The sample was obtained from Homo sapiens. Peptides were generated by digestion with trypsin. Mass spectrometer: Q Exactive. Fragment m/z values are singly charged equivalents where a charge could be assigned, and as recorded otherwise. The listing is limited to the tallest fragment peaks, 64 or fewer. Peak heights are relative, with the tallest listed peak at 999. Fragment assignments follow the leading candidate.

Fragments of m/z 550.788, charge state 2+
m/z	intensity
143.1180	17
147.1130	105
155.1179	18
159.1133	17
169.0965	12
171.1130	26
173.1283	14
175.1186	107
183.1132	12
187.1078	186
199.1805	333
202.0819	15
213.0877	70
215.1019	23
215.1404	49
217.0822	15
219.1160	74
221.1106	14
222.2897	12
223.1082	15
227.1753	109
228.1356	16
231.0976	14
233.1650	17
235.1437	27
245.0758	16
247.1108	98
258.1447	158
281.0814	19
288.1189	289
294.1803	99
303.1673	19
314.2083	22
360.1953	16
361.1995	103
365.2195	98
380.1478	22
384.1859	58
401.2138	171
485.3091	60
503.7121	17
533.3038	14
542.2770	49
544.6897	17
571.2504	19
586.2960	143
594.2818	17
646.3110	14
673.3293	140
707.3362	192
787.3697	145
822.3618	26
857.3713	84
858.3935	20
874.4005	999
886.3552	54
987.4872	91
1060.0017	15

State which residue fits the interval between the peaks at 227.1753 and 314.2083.
Gap of 87.0330 observed, consistent with residue mass 87.0320 for serine (S).

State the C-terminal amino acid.
Arginine (R)

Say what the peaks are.
y1 175.1186
y3 401.2138
y5 586.2960
y6 673.3293
y7 787.3697
y8 874.4005
y9 987.4872
b2 227.1753
b3 314.2083
y3-NH3 384.1859
y8-NH3 857.3713
a2 199.1805
precursor-NH3++ 542.2770
SN internal 202.0819

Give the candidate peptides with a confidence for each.
LLSNSGQPER, probability 99%

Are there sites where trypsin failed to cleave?
No site was missed.

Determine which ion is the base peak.
The ion observed at m/z 874.4005 is y8. It represents the last 8 residues (SNSGQPER), charge 1+.

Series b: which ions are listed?
b2 and b3.